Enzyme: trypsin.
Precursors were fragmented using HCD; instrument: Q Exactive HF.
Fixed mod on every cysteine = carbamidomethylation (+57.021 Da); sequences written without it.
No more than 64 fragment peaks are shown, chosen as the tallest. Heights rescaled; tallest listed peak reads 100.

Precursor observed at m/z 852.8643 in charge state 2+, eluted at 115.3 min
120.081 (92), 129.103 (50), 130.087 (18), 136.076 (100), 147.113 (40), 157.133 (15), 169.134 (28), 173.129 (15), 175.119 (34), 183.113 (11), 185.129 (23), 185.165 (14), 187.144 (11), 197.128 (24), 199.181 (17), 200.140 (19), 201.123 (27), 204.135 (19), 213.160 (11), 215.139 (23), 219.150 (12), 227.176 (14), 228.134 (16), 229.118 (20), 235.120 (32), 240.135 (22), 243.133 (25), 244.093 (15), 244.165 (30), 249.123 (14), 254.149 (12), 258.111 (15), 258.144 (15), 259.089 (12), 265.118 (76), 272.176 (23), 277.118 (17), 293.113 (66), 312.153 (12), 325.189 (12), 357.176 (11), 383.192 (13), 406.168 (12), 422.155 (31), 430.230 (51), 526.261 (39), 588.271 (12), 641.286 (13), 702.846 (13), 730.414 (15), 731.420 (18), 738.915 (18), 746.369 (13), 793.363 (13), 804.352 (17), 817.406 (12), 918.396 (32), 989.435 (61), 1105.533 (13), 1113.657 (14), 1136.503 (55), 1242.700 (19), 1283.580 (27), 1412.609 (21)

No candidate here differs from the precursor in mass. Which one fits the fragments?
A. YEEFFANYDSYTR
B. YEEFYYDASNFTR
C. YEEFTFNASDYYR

YEEFFANYDSYTR, candidate A. A count of matched b and y ions gives 11 for A, 6 for B and 6 for C.

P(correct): 99%
Interpreted peaks: immonium F at 120.08 | immonium Y at 136.08 | y1 at 175.12 | internal EF-CO at 249.12 | a2 at 265.12 | internal EF at 277.12 | b2 at 293.11 | b3 at 422.16 | y4 at 526.26 | y5 at 641.29 | y6 at 804.35 | y7 at 918.40 | y8 at 989.44 | y9 at 1136.50 | y10 at 1283.58 | y11 at 1412.61